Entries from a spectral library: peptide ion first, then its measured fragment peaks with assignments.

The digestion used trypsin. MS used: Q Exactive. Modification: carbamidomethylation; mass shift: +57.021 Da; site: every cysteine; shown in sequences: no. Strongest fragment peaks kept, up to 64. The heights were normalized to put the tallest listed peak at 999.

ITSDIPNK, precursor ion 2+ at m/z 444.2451
101.071	35	?
104.053	25	?
110.071	53	?
120.081	19	?
129.065	28	?
129.102	144	y1-H2O+
130.086	37	y1-NH3+
136.075	51	?
142.123	176	?
147.112	61	y1+
149.044	74	?
152.107	20	?
158.092	20	?
161.091	16	?
167.055	241	?
167.080	18	?
169.133	14	?
171.111	34	?
175.118	176	?
183.112	58	?
187.144	254	a2+
197.128	46	b2-H2O+
201.124	18	?
211.107	23	?
212.103	215	?
213.087	19	?
215.139	82	b2+
217.137	75	?
225.042	80	?
226.117	19	?
230.113	31	?
243.107	22	?
244.128	55	y2-NH3+
253.129	16	?
261.155	118	y2+
285.155	14	?
286.102	35	internal TSD-H2O
290.147	21	?
304.114	114	internal TSD
311.172	25	?
323.170	40	?
324.984	20	?
340.197	61	y3-H2O+
341.016	49	?
341.144	16	?
341.179	98	y3-NH3+
342.995	66	?
343.222	63	?
358.208	999	y3+
359.027	907	?
397.204	14	?
403.227	55	?
471.292	108	y4+
513.274	18	?
514.258	21	?
531.284	83	?
602.322	17	?
659.347	180	?
673.349	118	y6+
738.349	19	?
756.366	117	?
773.389	258	?
775.530	15	?
912.660	15	?
Estimated probability: 99%

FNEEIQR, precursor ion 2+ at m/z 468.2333
72.082	153	?
84.081	64	?
86.097	557	Imm-L/I
87.056	30	Imm-N
88.040	31	?
101.072	27	Imm-Q
102.056	43	Imm-E
104.054	31	?
110.072	44	?
120.081	999	Imm-F
129.102	86	?
136.076	89	?
139.124	102	?
147.113	64	?
157.134	374	?
158.093	50	y1-NH3+
159.077	36	?
175.119	288	y1+
185.129	94	?
187.144	88	?
197.129	40	?
200.140	40	?
201.124	42	?
215.140	75	?
217.097	138	?
228.099	38	?
234.124	32	a2+
240.135	30	?
242.151	34	internal IQ
244.094	32	internal NE
259.165	38	?
262.119	102	b2+
262.151	52	?
286.152	83	y2-NH3+
294.182	31	?
299.135	61	?
303.178	134	y2+
317.146	28	?
327.166	34	?
386.215	41	?
398.203	38	?
399.236	37	y3-NH3+
416.262	267	y3+
451.232	33	?
451.268	28	?
457.174	29	?
473.247	77	?
489.177	128	?
527.295	35	y4-H2O+
540.264	161	?
545.305	240	y4+
656.336	63	y5-H2O+
674.348	424	y5+
691.322	32	?
692.323	102	?
703.328	296	?
707.359	68	?
708.349	37	?
720.353	28	?
747.263	40	?
753.355	43	?
771.365	137	y6-NH3+
788.392	254	y6+
802.396	199	?
Estimated probability: 99%